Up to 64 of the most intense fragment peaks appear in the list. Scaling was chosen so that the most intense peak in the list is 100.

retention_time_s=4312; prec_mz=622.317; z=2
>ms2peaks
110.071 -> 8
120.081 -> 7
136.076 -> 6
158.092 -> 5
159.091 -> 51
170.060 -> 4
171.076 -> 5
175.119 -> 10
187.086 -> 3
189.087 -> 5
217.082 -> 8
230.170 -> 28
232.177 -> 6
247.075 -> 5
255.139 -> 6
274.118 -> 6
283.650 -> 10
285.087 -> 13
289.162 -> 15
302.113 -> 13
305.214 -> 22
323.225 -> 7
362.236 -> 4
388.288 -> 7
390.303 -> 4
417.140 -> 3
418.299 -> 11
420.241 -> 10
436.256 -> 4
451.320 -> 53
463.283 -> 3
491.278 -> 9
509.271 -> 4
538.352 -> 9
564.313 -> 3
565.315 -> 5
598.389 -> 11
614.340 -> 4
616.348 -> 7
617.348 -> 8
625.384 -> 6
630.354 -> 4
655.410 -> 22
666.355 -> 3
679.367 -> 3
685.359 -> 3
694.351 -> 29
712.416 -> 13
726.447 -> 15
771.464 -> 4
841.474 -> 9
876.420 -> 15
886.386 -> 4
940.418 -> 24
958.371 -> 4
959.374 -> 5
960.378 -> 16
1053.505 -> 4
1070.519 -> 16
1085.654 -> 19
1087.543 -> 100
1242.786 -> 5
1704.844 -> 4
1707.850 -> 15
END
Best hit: TDWDAGFK(+304.21)
Posterior probability: 0.99
Modified residues: a TMTpro tag on K8; Molecular formula: C51[13C]7H83N11[15N]2O17; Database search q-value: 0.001; Organism: Mus musculus
Assigned peaks: y1 at 451.320 | y2 at 598.389 | y3 at 655.410 | y4 at 726.447 | y5 at 841.474 | b2 at 217.082 | a2 at 189.087 | internal DWD at 417.140 | immonium F at 120.081 | immonium W at 159.091 | tag ion at 305.214

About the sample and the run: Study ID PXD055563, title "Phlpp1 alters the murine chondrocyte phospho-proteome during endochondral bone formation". The sample comes from Mus musculus. Recorded for this sample: material: chondrocytes; extract: total protein (unenriched); fraction: 06. Peptides were generated by digestion with trypsin. What were the spectra measured on? Orbitrap Fusion Lumos.